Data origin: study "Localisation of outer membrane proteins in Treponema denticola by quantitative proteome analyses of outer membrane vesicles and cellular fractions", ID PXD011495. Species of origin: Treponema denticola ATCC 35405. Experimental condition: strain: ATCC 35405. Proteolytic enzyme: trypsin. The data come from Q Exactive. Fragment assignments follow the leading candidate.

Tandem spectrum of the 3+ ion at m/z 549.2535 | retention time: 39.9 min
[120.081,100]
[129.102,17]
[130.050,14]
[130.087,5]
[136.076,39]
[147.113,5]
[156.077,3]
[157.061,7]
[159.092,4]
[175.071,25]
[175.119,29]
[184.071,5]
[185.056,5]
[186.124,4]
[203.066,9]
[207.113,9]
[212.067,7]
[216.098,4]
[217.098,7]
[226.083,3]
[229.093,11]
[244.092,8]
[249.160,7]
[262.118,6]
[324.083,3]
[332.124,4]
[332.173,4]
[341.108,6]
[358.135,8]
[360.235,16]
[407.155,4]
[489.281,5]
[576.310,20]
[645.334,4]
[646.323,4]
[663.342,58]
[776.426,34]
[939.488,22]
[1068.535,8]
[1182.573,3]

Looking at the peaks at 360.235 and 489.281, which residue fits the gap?
The gap amounts to 129.046; the matching residue is glutamate (E) at residue mass 129.043.

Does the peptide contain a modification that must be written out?
None.

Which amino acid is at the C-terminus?
That is arginine (R).

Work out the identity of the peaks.
175.119: y1+, 360.235: y3+, 489.281: y4+, 576.310: y5+, 663.342: y6+, 332.173: y6++, 776.426: y7+, 939.488: y8+, 1068.535: y9+, 1182.573: y10+, 203.066: b2+, 645.334: y6-H2O+, 185.056: b2-H2O+, 332.124: b3-H2O+, 175.071: a2+, 186.124: int GK, 216.098: int NE-CO, 226.083: int NE-H2O, 229.093: int NN, 244.092: int NE, 262.118: int FN, 358.135: int NNE, 407.155: int NEY, 120.081: Imm-F, 136.076: Imm-Y

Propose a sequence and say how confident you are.
1) DSFNNEYLSSEGKR [0.99]

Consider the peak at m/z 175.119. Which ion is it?
The ion y1+ gives the peak at m/z 175.119; it corresponds to the last residue (R), charge 1+.

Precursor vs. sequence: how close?
Compared with the calculated m/z (549.2533), the error amounts to +0.4 ppm.